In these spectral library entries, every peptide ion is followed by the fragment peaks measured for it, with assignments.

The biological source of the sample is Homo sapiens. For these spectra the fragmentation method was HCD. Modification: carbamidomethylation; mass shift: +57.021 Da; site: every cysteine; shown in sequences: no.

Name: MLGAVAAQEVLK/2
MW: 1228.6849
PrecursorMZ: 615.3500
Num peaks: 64
120.081 6
129.102 17 y1-18
130.086 9 y1-17
136.076 20
143.118 13
147.113 16 y1
156.077 4
171.113 10
172.116 30
173.129 27
175.119 16
185.092 5
197.129 5
200.103 5
201.123 16
213.087 5
215.139 4
217.137 100 a2
226.119 13
228.134 11 internal-GAV
229.154 10
233.165 5
240.098 9
242.150 14 internal-LGA
244.129 5
244.166 4
245.132 26 b2
258.109 8
258.145 21
260.197 9 y2
261.160 6
264.134 8
271.140 8 internal-AAQ
277.085 7
299.172 10 internal-GAVA
302.153 34 b3
312.156 6
329.146 6 internal-AQE
345.196 8 a4
349.150 8
357.177 9 internal-QEV
359.265 11 y3
370.208 7 internal-VAAQ
373.190 8 b4
376.154 4
376.187 5
387.167 6
393.250 9
400.183 13 internal-AAQE
428.214 6 internal-AQEV
431.236 6
488.308 9 y4
499.250 12
530.302 6
627.309 8
687.402 21 y6
730.421 17
758.441 32 y7
841.465 4
854.483 6
857.511 18 y8
858.475 22
985.567 34 y10
1028.584 11
Probability correct: 99%

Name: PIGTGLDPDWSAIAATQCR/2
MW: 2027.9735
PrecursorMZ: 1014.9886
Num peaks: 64
102.055 5
110.071 20
115.913 4
120.081 21
129.103 31
130.086 8
134.993 5
136.076 16
147.113 17
159.092 6 W immonium
175.119 21 y1
178.053 21
183.149 80 a2
185.092 6 internal-DP-28
197.128 6
201.124 5 internal-LD-28
210.024 9
211.144 40 b2
213.088 6 internal-DP
214.154 5
216.097 8 internal-GTG
226.081 4
227.103 21
229.117 5 internal-LD
244.092 18
244.165 22
268.165 21 b3
286.139 5 internal-GLD
301.187 6
305.036 6
310.175 7
310.212 6
326.169 20 internal-LDP
351.202 5 b4-18
359.120 6
369.215 5 b4
377.201 5
411.260 5
425.198 6
426.196 9
439.253 6
444.210 8
511.323 8 a6
539.320 5 b6
564.254 8 y4
635.287 8 y5
654.339 34 b7
688.306 4 y6-18
706.334 28 y6
819.407 8 y7
890.448 8 y8
950.486 6
977.479 19 y9
978.504 6
1163.552 28 y10
1192.650 13
1193.636 6
1292.756 5
1293.785 5
1375.645 100 y12
1377.631 18
1415.723 5
1490.672 16 y13
1943.840 5
Probability correct: 90%

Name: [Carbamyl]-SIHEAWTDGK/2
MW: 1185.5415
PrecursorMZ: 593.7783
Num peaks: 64
120.081 9
129.102 42 y1-18
130.065 13
130.086 20 y1-17
136.076 18
147.113 27 y1
158.093 6
159.092 18 W immonium
166.062 8
173.129 26
175.119 26
186.124 14 y2-18
193.097 24
201.124 6
204.134 100 y2
207.113 10
215.139 8
223.156 5 internal-IH-28
226.118 9 b2-18
239.114 13 internal-HE-28
249.098 7 internal-HE-18
251.150 9 internal-IH
267.109 32 internal-HE
271.177 8
294.183 6
301.152 7 y3-18
306.146 5
319.161 32 y3
320.135 11 internal-HEA-18
320.172 10
338.146 14 internal-HEA
338.182 14
353.196 6 a3
364.163 8
380.169 10
380.193 6 internal-IHE
381.190 26 b3
402.200 7 y4-18
420.209 27 y4
429.211 9
467.224 14
472.217 57 y8^2+
482.237 7 a4
493.203 11
496.233 8
510.231 37 b4
524.229 8 internal-HEAW
530.260 7
538.263 9
550.336 27
551.323 7
564.245 7
576.317 10
581.267 31 b5
583.275 6
606.289 17 y5
631.309 6
677.325 36 y6
732.353 9
740.299 17
788.356 10 y7-18
806.369 36 y7
943.427 25 y8
966.459 7
Probability correct: 99%